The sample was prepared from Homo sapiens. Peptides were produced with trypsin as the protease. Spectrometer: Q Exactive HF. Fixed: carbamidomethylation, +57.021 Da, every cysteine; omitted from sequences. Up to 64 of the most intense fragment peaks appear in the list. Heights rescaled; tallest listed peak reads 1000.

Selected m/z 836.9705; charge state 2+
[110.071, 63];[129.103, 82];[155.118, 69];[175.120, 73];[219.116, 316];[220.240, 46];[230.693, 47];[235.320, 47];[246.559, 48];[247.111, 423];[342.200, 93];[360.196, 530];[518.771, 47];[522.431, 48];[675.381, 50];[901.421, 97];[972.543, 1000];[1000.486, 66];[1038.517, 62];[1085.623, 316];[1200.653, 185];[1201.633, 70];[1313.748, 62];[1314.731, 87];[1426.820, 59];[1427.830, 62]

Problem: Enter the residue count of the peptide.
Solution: The peptide is 15 residues long.

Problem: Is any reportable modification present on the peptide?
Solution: Yes, it carries oxidation on M1.

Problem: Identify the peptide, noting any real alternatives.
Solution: M(ox)VLLDLPSISSQVVR, 0.99

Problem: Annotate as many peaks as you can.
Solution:
972.543,y9
360.196,b3
247.111,b2
1085.623,y10
219.116,a2
1200.653,y11
342.200,LLD internal
175.120,y1
1427.830,y13 iso1
1313.748,y12
1426.820,y13
675.381,y6